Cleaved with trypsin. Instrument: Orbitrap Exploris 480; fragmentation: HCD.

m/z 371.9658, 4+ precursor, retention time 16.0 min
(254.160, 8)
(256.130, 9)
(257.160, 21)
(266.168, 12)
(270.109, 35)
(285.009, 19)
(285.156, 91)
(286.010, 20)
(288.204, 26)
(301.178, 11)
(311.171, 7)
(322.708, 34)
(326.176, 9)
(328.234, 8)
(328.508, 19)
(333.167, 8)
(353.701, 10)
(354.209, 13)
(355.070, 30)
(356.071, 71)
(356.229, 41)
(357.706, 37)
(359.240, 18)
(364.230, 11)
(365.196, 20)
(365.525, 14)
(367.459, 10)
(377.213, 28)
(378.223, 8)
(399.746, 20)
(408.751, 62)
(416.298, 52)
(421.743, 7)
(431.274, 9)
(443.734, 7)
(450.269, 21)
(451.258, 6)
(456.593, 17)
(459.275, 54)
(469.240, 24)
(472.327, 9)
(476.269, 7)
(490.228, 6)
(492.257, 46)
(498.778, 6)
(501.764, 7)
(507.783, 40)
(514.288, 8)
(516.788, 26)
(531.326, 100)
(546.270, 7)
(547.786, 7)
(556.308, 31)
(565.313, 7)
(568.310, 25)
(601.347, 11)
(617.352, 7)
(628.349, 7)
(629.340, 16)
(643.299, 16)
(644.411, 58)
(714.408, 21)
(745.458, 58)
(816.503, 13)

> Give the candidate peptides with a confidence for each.
VKGAPDTATLDKLR
Conf.: 99%
Runners-up: -

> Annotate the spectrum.
- 288.204: y2
- 416.298: y3
- 531.326: y4
- 266.168: y4 2+
- 644.411: y5
- 322.708: y5 2+
- 745.458: y6
- 816.503: y7
- 408.751: y7 2+
- 459.275: y8 2+
- 516.788: y9 2+
- 565.313: y10 2+
- 377.213: y10 3+
- 629.340: y12 2+
- 356.229: b4
- 568.310: b6
- 257.160: y4-H2O 2+
- 364.230: y6-H2O 2+
- 399.746: y7-H2O 2+
- 450.269: y8-H2O 2+
- 507.783: y9-H2O 2+
- 556.308: y10-H2O 2+
- 326.176: b7-H2O 2+
- 328.234: a4

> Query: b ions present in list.
b4 and b6.

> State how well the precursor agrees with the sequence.
The calculated m/z equals 371.9662; accordingly, the error equals -1.2 ppm.

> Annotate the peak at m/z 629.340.
m/z 629.340 = y12 2+; the last 12 residues (GAPDTATLDKLR), charge 2+.

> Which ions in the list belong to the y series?
y2, y3, y4, y5, y6, y7, y8, y9, y10 and y12.